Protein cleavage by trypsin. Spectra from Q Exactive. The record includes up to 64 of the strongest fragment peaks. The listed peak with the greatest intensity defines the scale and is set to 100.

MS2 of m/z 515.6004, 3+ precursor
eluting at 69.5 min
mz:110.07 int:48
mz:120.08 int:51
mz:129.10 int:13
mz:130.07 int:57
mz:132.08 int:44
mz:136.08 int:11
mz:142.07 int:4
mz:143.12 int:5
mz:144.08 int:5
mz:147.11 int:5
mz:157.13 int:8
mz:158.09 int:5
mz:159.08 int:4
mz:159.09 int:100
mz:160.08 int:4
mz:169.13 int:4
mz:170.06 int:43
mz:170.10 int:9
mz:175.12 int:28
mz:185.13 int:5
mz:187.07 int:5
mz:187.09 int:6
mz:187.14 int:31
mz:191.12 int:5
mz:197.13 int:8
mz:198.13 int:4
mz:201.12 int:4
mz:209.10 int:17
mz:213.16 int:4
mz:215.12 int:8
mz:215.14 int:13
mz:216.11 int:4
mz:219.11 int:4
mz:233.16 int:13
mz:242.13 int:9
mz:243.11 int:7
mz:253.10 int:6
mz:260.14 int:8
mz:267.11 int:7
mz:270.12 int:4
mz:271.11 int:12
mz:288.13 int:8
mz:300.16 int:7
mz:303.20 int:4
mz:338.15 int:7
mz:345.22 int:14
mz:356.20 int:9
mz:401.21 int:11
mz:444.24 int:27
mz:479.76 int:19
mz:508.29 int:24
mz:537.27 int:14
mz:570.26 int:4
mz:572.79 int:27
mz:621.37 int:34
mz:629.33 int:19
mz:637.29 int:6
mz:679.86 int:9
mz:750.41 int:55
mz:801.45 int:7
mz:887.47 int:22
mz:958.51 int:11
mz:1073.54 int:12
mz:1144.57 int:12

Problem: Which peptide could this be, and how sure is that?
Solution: WTLADAHELYGIR
Match confidence: 99%

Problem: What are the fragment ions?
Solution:
y1	175.12
y3	345.22
y4	508.29
y5	621.37
y6	750.41
y7	887.47
y7++	444.24
y8	958.51
y8++	479.76
y9	1073.54
y9++	537.27
y10	1144.57
y10++	572.79
y11++	629.33
y12++	679.86
b2	288.13
y1-NH3	158.09
b2-H2O	270.12
a2	260.14
internal LA-CO	157.13
internal AD-CO	159.08
internal LA	185.13
internal AD	187.07
internal TL-CO	187.14
internal TL-H2O	197.13
internal AH	209.10
internal TL	215.14
internal HE	267.11
internal LAD	300.16
internal AHE	338.15
Imm-H	110.07
Imm-Y	136.08
Imm-W	159.09

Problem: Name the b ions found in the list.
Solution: b2.

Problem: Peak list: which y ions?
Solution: y1, y3, y4, y5, y6, y7, y8, y9, y10, y11 and y12.

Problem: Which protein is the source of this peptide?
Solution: Biosynthetic arginine decarboxylase (speA, Q1D8R4), residues 30 to 42.